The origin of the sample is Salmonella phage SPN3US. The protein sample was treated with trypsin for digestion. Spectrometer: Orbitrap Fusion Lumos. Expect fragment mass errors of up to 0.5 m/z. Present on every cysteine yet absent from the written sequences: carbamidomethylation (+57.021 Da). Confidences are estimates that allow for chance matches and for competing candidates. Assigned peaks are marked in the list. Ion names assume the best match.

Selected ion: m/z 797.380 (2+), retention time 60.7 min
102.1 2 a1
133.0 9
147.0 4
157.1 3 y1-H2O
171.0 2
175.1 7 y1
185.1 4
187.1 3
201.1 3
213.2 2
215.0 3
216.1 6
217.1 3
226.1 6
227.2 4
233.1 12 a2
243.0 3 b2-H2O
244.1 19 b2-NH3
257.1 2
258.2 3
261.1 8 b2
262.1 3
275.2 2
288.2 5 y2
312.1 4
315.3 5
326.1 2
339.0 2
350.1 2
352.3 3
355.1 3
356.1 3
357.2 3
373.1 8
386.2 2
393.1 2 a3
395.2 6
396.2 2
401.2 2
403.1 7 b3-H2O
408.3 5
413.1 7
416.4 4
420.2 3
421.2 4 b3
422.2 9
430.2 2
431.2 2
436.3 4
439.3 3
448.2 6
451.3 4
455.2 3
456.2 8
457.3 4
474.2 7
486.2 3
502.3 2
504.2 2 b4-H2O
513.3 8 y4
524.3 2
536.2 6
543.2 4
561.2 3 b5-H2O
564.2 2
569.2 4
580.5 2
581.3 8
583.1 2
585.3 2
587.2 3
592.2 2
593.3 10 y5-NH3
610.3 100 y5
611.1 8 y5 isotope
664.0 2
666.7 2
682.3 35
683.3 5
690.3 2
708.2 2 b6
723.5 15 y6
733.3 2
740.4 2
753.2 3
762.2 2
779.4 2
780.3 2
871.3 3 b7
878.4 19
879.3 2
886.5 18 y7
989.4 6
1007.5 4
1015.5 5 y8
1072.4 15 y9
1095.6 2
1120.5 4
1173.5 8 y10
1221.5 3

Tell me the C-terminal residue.
Arginine [R].

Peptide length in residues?
13 residues in total.

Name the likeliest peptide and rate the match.
EMCTGEYIPPQLR
Confidence: 90%

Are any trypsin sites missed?
No.